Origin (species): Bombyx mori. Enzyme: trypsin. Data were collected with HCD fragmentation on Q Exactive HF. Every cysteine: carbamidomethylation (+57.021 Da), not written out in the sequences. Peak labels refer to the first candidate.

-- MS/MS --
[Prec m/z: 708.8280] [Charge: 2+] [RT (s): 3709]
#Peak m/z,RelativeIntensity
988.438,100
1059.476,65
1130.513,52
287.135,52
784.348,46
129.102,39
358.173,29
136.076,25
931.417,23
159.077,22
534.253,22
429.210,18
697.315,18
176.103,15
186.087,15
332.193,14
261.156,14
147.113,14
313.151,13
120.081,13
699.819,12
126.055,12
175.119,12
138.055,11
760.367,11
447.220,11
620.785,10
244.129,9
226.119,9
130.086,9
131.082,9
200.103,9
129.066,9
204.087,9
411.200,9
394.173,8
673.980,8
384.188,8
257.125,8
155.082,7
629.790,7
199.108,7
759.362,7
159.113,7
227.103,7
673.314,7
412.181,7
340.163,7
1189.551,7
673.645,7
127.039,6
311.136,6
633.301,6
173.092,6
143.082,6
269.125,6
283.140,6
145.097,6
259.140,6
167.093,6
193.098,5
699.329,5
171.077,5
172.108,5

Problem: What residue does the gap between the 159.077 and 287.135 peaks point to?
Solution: Observed difference: 128.058. Matching residue: glutamine (Q). Residue mass: 128.059.

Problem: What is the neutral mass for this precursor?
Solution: 1415.641 Da [(m/z − 1.00728) × 2].

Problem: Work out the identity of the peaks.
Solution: 147.113 y1 +K | 261.156 y2 +N | 332.193 y3 +A | 447.220 y4 +D | 534.253 y5 +S | 697.315 y6 +Y | 784.348 y7 +S | 931.417 y8 +F | 988.438 y9 +G | 1059.476 y10 +A | 1130.513 y11 +A | 629.790 y12(2+) +Q | 159.077 b2 +TG | 287.135 b3 +Q | 358.173 b4 +A | 429.210 b5 +A | 633.301 b7 +GF | 129.102 y1-18 | 130.086 y1-17 | 244.129 y2-17 | 620.785 y12-18(2+) | 269.125 b3-18 | 340.163 b4-18 | 411.200 b5-18 | 412.181 b5-17 | 131.082 a2 | 259.140 a3 | 699.819 precursor-18(2+) | 129.066 internal-AG | 143.082 internal-AA | 172.108 internal-QA-28 | 186.087 internal-GQ | 200.103 internal-QA | 257.125 internal-GQA | 120.081 immonium F | 136.076 immonium Y

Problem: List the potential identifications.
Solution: TGQAAGFSYSDANK (prob. 99%)

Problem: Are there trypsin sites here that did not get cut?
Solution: Missed cleavages: none.

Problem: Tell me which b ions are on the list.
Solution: b2, b3, b4, b5 and b7.

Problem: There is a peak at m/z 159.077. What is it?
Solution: The signal at m/z 159.077 is annotated b2: the first 2 residues (TG), charge 1+.